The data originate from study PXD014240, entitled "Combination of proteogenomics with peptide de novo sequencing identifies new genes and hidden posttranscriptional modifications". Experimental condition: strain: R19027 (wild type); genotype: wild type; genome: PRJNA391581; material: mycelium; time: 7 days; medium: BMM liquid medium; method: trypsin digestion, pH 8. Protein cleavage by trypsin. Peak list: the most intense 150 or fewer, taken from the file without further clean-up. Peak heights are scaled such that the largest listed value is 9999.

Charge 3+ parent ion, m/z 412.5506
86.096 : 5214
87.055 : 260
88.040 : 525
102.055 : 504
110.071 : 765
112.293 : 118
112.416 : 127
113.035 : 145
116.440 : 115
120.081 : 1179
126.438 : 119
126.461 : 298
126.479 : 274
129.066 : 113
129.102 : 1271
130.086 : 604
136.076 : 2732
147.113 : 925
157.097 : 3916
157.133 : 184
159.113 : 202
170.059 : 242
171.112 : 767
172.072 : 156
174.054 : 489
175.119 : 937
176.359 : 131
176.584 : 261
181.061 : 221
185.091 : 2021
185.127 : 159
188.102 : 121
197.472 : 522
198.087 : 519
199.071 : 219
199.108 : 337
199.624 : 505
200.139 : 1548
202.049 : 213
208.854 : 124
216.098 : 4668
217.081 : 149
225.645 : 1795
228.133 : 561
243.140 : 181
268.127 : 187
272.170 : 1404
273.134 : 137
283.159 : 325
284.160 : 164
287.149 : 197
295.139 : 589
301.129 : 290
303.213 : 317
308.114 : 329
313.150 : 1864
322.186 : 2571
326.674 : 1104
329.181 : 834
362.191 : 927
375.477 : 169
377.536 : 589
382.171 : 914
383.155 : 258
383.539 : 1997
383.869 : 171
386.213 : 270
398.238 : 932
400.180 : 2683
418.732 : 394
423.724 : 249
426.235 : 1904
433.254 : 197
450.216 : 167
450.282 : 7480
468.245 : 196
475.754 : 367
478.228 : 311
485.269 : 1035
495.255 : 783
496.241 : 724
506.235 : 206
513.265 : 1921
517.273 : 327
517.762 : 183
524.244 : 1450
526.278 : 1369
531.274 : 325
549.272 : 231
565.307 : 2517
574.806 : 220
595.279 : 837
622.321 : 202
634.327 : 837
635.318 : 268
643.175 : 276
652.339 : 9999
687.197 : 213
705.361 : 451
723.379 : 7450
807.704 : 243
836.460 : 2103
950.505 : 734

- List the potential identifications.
  SPTNIASDFRK, firm, 99%

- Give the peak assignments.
  86.096 → imm. L/I
87.055 → imm. N
88.040 → imm. D
120.081 → imm. F
129.102 → y1-18
130.086 → y1-17
147.113 → y1
157.097 → a2
157.133 → internal IA-28
171.112 → internal PT-28
185.091 → b2
185.127 → internal IA
188.102 → internal TN-28
198.087 → internal TN-18
199.108 → internal PT
200.139 → internal NI-28
216.098 → internal TN
225.645 → y3(2+)
228.133 → internal NI
268.127 → b3-18
283.159 → y4(2+)
295.139 → internal PTN-18
303.213 → y2
313.150 → internal PTN
326.674 → y5(2+)
329.181 → internal TNI
362.191 → y6(2+)
382.171 → b4-18
383.155 → b4-17
383.539 → y10(3+)
400.180 → b4
418.732 → y7(2+)
426.235 → internal PTNI
433.254 → y3-17
450.282 → y3
475.754 → y8(2+)
485.269 → a5
495.255 → b5-18
496.241 → b5-17
506.235 → internal SDFR
513.265 → b5
517.273 → y9-18(2+)
517.762 → y9-17(2+)
526.278 → y9(2+)
565.307 → y4
574.806 → y10(2+)
634.327 → y5-18
635.318 → y5-17
652.339 → y5
705.361 → y6-18
723.379 → y6
836.460 → y7
950.505 → y8